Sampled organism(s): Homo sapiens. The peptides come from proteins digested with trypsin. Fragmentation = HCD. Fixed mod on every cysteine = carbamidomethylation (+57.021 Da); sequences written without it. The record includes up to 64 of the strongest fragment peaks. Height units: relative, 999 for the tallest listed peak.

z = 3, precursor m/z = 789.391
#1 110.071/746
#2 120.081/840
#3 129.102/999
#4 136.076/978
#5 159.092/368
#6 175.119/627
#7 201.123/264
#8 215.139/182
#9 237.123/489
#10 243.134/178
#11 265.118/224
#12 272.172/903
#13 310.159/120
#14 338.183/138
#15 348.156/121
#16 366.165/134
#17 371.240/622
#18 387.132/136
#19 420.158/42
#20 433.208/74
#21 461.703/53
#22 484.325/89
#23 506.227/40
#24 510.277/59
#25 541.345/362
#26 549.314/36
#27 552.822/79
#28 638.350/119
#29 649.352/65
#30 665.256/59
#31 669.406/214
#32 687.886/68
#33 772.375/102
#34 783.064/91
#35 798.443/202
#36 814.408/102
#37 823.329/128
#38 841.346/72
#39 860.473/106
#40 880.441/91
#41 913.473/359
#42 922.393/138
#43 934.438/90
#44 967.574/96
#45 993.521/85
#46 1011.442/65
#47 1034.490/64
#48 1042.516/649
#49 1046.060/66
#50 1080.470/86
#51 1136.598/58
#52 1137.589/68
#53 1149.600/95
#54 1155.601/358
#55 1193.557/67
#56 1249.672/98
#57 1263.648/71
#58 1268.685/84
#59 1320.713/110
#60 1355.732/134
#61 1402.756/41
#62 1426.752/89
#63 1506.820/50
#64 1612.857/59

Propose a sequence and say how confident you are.
* TYTMGEASVASLLEDEQGIVPR | 99%

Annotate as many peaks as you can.
136.076: immonium Y; 175.119: y(1); 201.123: SL internal; 215.139: LE-CO internal; 237.123: a(2); 243.134: LE internal; 265.118: b(2); 272.172: y(2); 348.156: b(3)-H2O; 366.165: b(3); 371.240: y(3); 484.325: y(4); 541.345: y(5); 665.256: b(6)-H2O; 669.406: y(6); 798.443: y(7); 823.329: b(8)-H2O; 841.346: b(8); 913.473: y(8); 922.393: b(9)-H2O; 1011.442: b(10); 1042.516: y(9); 1080.470: b(11)-H2O; 1137.589: y(10)-H2O; 1155.601: y(10); 1193.557: b(12)-H2O; 1268.685: y(11); 1426.752: y(13); 1612.857: y(15)

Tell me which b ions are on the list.
b2, b3, b8 and b10.